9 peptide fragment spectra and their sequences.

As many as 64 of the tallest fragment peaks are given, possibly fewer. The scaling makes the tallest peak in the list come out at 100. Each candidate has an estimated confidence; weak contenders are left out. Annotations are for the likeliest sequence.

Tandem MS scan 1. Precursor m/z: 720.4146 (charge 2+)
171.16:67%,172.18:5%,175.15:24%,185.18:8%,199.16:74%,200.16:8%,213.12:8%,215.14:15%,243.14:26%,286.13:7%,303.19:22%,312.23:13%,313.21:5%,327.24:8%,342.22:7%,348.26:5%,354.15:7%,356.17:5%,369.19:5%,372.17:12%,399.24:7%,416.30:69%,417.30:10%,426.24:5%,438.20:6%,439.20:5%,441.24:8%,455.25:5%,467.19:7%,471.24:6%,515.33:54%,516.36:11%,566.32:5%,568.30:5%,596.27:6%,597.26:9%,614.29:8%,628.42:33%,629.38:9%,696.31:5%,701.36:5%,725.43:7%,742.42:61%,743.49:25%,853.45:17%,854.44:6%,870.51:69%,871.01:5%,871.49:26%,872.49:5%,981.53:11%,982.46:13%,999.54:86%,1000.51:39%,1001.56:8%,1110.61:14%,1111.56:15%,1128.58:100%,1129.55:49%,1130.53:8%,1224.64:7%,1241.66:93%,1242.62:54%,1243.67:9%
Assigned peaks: 175.15 y1 +R, 303.19 y2 +Q, 416.30 y3 +L, 515.33 y4 +V, 628.42 y5 +L, 742.42 y6 +N, 372.17 y6^2, 870.51 y7 +Q, 999.54 y8 +E, 1128.58 y9 +E, 1241.66 y10 +L, 199.16 b2 +VV, 312.23 b3 +L, 441.24 b4 +E, 286.13 y2-NH3, 399.24 y3-NH3, 725.43 y6-NH3, 853.45 y7-NH3, 981.53 y8-H2O, 982.46 y8-NH3, 1110.61 y9-H2O, 1111.56 y9-NH3, 1224.64 y10-NH3, 171.16 a2, 417.30 y3 isotope, 516.36 y4 isotope, 629.38 y5 isotope, 743.49 y6 isotope, 854.44 y7-NH3 isotope, 1000.51 y8 isotope, 1129.55 y9 isotope, 1242.62 y10 isotope
Best hit: VVLEEQNLVLQR
Reliability: secure, 99%
Modifications: none
Explained intensity: 81%
Neutral mass: 1438.815 Da

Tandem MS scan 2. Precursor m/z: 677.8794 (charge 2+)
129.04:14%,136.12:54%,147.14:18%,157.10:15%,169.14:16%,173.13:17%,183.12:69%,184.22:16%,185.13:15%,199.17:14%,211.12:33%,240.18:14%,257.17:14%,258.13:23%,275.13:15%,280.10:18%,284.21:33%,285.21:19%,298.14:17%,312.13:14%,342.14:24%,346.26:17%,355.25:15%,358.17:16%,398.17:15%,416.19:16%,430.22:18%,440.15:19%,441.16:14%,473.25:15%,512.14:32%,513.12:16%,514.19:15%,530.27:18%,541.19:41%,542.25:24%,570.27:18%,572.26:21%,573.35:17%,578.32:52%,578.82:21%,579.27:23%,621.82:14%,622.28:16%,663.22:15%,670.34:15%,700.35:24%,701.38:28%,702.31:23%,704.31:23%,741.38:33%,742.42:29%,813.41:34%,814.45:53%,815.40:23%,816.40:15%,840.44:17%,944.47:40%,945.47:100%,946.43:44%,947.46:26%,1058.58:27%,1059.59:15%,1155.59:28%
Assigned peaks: 147.14 y1 +K, 416.19 y4 +PDG, 572.26 y5 +R, 700.35 y6 +Q, 813.41 y7 +I, 944.47 y8 +M, 578.32 y10^2 +PI, 298.14 b3 +ISP, 129.04 y1-H2O, 183.12 b2-H2O, 280.10 b3-H2O, 173.13 a2, 398.17 y4-H2O or y7-H2O^2
Best hit: ISPIMIQRPDGK
Reliability: secure, 98%
Modifications: none
Explained intensity: 23%
Neutral mass: 1353.744 Da

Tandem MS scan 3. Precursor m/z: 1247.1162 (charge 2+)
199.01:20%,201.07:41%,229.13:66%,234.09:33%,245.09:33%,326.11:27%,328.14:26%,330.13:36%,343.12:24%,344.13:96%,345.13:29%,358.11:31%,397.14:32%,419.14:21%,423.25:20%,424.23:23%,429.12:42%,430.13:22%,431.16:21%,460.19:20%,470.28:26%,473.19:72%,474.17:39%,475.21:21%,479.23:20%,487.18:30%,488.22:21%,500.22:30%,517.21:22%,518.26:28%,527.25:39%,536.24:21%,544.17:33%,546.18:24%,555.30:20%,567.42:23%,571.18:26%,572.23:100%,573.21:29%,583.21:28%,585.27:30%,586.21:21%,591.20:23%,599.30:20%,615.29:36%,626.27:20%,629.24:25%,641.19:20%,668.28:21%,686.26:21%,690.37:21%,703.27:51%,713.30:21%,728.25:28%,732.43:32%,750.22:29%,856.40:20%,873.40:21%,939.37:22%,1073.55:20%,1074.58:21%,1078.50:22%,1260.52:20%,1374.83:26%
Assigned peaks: 234.09 y2 +SK, 703.27 y6, 873.40 y8 +AV, 229.13 b2 +DL, 344.13 b3 +D, 473.19 b4 +E, 572.23 b5 +V, 686.26 y6-NH3, 856.40 y8-NH3, 326.11 b3-H2O, 201.07 a2, 1073.55 y10 or b10-H2O, 573.21 b5 isotope
Best hit: DLDEVVFGSEDVDLSAVEQLVSK
Reliability: probable, 90%
Modifications: none
Explained intensity: 31%
Neutral mass: 2492.218 Da

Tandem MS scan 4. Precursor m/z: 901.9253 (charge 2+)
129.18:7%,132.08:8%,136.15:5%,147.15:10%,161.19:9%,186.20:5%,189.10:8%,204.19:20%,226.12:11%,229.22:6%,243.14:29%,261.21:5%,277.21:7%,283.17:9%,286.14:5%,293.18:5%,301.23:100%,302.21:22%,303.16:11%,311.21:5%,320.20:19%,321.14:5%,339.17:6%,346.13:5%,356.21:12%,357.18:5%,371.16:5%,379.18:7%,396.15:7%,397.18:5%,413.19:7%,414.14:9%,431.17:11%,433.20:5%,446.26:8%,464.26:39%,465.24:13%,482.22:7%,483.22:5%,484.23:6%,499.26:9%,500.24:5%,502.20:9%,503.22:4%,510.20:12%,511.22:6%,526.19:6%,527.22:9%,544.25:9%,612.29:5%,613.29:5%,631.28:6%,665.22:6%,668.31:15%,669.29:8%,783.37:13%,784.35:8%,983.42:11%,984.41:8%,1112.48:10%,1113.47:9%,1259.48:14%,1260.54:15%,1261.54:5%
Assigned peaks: 147.15 y1 +K, 204.19 y2 +G, 301.23 y3 +P, 464.26 y4 +Y, 668.31 y6 +GF, 783.37 y7 +D, 983.42 y9 +SI, 1112.48 y10 +E, 1259.48 y11 +F, 189.10 b2 +GM, 303.16 b3 +N, 431.17 b4 +Q, 544.25 b5 +L, 129.18 y1-H2O, 186.20 y2-H2O, 283.17 y3-H2O, 446.26 y4-H2O, 286.14 b3-NH3, 413.19 b4-H2O, 414.14 b4-NH3, 526.19 b5-H2O, 527.22 b5-NH3, 161.19 a2, 136.15 imm(Y), 465.24 y4 isotope, 669.29 y6 isotope, 784.35 y7 isotope, 984.41 y9 isotope, 1113.47 y10 isotope
Best hit: GMNQLFESIDGFYPGK
Reliability: secure, 99%
Modifications: none
Explained intensity: 58%
Neutral mass: 1801.836 Da

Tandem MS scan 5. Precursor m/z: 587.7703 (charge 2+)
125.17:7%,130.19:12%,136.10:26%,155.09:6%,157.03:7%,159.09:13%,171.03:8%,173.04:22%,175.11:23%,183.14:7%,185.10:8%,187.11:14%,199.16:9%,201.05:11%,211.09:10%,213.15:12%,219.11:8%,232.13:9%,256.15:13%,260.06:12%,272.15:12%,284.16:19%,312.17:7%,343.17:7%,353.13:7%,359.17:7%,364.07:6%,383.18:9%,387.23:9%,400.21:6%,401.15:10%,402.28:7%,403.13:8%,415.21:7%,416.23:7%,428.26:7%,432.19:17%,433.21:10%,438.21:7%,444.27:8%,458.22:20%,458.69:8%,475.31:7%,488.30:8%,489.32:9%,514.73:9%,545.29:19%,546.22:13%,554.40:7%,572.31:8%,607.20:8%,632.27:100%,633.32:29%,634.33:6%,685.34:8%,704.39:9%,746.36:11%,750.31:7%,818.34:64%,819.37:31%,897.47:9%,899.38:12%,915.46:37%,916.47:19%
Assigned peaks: 175.11 y1 +R, 272.15 y2 +P, 432.19 y3 +C(cam), 545.29 y4 +L, 632.27 y5 +S, 818.34 y6 +W, 915.46 y7 +P, 458.22 y7^2, 173.04 b2 +DG, 260.06 b3 +S, 157.03 y1-H2O, 415.21 y3-NH3, 155.09 b2-H2O, 232.13 a3, 159.09 imm(W), 633.32 y5 isotope, 819.37 y6 isotope, 916.47 y7 isotope
Best hit: DGSPWSLC(cam)PR
Reliability: secure, 99%
Modifications: carbamidomethylation on C8
Explained intensity: 51%
Neutral mass: 1173.526 Da

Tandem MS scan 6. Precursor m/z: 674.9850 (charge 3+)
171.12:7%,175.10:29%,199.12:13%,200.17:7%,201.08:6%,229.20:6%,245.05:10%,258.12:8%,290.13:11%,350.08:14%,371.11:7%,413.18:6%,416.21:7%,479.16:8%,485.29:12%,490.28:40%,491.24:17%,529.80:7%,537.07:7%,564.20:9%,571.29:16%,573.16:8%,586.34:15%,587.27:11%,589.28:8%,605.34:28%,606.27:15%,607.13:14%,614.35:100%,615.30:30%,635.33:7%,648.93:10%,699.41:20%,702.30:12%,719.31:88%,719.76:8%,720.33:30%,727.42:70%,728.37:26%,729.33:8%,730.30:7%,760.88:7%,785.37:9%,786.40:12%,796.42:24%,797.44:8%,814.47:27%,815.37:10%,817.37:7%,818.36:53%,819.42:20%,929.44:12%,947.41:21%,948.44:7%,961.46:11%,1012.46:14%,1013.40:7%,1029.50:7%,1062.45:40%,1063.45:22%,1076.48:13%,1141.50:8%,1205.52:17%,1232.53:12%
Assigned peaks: 175.10 y1 +R, 290.13 y2 +D, 490.28 y4 +SI, 719.31 y6 +ND, 818.36 y7 +V, 947.41 y8 +E, 1062.45 y9 +D, 648.93 y11^2 +SM(ox), 485.29 b4, 614.35 b5 +E, 727.42 b6 +I, 814.47 b7 +S, 961.46 b8 +M(ox), 1076.48 b9 +D, 1205.52 b10 +E, 702.30 y6-NH3, 929.44 y8-H2O, 760.88 y13-H2O^2, 796.42 b7-H2O, 529.80 b9-H2O^2, 586.34 a5, 699.41 a6, 786.40 a7, 605.34 y5 or y10^2, 491.24 y4 isotope, 615.30 b5 isotope, 728.37 b6 isotope, 815.37 b7 isotope, 819.42 y7 isotope, 948.44 y8 isotope, 1063.45 y9 isotope
Best hit: RNLTEISM(ox)DEVNDSIDR
Reliability: secure, 99%
Modifications: oxidation on M8
Explained intensity: 72%
Neutral mass: 2021.933 Da

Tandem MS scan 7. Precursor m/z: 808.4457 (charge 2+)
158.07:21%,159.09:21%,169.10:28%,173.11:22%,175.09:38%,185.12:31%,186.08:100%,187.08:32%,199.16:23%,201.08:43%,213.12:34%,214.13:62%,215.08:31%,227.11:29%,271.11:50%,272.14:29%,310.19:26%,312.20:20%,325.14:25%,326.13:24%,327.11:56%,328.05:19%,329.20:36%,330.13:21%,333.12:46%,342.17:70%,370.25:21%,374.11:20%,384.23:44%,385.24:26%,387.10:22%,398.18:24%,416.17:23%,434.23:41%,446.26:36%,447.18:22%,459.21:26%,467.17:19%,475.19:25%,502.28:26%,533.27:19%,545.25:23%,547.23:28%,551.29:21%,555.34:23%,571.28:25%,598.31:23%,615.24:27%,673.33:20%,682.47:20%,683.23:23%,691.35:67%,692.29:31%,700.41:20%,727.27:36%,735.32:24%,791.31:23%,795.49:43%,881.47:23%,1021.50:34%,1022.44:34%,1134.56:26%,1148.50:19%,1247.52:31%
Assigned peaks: 333.12 y2 +WK, 446.26 y3 +L, 545.25 y4 +V, 214.13 b2 +NV, 327.11 b3 +L, 398.18 b4 +A, 310.19 b3-NH3, 186.08 a2, 370.25 a4, 159.09 imm(W)
Best hit: NVLAGTIDTWVLWK
Reliability: probable, 90%
Modifications: none
Explained intensity: 21%
Neutral mass: 1614.877 Da

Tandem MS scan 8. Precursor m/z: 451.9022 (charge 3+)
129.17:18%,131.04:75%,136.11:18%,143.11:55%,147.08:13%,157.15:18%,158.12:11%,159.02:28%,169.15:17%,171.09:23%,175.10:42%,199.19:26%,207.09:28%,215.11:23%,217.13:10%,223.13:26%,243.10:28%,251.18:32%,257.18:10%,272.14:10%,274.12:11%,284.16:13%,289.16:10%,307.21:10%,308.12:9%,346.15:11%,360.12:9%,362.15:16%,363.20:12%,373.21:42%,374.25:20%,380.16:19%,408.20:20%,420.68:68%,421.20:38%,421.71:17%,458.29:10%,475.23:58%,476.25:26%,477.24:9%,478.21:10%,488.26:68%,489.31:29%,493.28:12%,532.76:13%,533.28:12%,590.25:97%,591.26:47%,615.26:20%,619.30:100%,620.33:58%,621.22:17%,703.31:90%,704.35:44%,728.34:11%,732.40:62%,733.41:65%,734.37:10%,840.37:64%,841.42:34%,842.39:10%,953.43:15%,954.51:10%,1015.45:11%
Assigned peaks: 175.10 y1 +R, 289.16 y2 +N, 475.23 y3 +W, 590.25 y4 +D, 703.31 y5 +I, 840.37 y6 +H, 420.68 y6^2, 953.43 y7 +I, 272.14 b3 +SAI, 131.04 a2, 591.26 y4 isotope, 704.35 y5 isotope, 841.42 y6 isotope, 954.51 y7 isotope
Best hit: SAIEIHIDWNR
Reliability: secure, 99%
Modifications: none
Explained intensity: 36%
Neutral mass: 1352.685 Da

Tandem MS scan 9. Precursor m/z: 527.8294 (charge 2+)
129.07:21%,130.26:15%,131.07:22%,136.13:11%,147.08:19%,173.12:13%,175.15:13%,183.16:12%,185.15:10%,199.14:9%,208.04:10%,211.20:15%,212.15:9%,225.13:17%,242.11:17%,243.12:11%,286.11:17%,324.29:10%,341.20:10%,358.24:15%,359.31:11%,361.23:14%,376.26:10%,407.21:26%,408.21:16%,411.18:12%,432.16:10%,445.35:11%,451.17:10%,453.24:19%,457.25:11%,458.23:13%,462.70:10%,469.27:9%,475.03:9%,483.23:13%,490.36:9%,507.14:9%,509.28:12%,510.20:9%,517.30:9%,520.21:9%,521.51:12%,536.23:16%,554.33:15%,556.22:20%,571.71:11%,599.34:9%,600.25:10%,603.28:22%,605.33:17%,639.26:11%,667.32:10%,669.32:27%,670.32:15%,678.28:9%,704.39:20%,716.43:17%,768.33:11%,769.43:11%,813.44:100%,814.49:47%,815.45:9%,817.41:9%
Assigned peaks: 147.08 y1 +K, 361.23 y3 +TL, 490.36 y4 +E, 603.28 y5 +L, 716.43 y6 +L, 813.44 y7 +P, 242.11 b2 +IQ, 129.07 y1-H2O, 225.13 b2-NH3, 814.49 y7 isotope
Best hit: IQPLLETLK
Reliability: secure, 99%
Modifications: none
Explained intensity: 29%
Neutral mass: 1053.644 Da

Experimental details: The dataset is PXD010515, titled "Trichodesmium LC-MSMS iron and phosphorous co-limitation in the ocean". Sample species: Trichodesmium erythraeum IMS101. Proteins extracted, embedded in polyacrylamide tube gel, reduced, alkylated, trypsin digested, peptides extracted; label-free LC-MS/MS on Orbitrap Fusion. Experimental condition: strain: IMS101. Proteins were cut into peptides with trypsin. The data come from Orbitrap Fusion. Fragment tolerance: 0.5 m/z.